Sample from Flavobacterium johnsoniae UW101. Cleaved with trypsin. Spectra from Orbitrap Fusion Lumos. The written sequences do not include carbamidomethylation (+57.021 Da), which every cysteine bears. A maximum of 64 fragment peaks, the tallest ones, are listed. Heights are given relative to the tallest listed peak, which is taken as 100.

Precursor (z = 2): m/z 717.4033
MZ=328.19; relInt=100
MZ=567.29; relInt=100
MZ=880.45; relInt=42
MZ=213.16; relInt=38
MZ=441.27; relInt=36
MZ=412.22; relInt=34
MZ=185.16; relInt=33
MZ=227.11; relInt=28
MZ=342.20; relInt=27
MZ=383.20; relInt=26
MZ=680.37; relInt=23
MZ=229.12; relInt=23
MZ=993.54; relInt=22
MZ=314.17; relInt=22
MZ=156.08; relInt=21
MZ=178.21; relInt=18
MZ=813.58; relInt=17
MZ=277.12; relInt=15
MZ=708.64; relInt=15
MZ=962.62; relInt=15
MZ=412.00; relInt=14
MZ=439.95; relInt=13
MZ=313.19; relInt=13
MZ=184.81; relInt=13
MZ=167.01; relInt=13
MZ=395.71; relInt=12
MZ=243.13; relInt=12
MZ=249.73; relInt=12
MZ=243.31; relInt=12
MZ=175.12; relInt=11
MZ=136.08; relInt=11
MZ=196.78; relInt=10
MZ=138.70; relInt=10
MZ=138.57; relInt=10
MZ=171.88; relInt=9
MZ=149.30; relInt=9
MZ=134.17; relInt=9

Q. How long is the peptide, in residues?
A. Residues: 14.

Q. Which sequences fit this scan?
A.
* VLDLIEALPSGVAH | near certain

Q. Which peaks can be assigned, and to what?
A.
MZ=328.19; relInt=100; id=b3
MZ=567.29; relInt=100; id=y6
MZ=880.45; relInt=42; id=y9
MZ=213.16; relInt=38; id=b2
MZ=441.27; relInt=36; id=b4
MZ=412.22; relInt=34; id=int PSGVA
MZ=185.16; relInt=33; id=a2
MZ=227.11; relInt=28; id=y2
MZ=342.20; relInt=27; id=int LDL
MZ=383.20; relInt=26; id=y4
MZ=680.37; relInt=23; id=y7
MZ=229.12; relInt=23; id=int LD
MZ=993.54; relInt=22; id=y10
MZ=314.17; relInt=22; id=int IEA
MZ=156.08; relInt=21; id=y1
MZ=178.21; relInt=18; id=n/a
MZ=813.58; relInt=17; id=n/a
MZ=277.12; relInt=15; id=n/a
MZ=708.64; relInt=15; id=n/a
MZ=962.62; relInt=15; id=n/a
MZ=412.00; relInt=14; id=n/a
MZ=439.95; relInt=13; id=n/a
MZ=313.19; relInt=13; id=n/a
MZ=184.81; relInt=13; id=n/a
MZ=167.01; relInt=13; id=n/a
MZ=395.71; relInt=12; id=n/a
MZ=243.13; relInt=12; id=int IE
MZ=249.73; relInt=12; id=n/a
MZ=243.31; relInt=12; id=n/a
MZ=175.12; relInt=11; id=n/a
MZ=136.08; relInt=11; id=n/a
MZ=196.78; relInt=10; id=n/a
MZ=138.70; relInt=10; id=n/a
MZ=138.57; relInt=10; id=n/a
MZ=171.88; relInt=9; id=n/a
MZ=149.30; relInt=9; id=n/a
MZ=134.17; relInt=9; id=n/a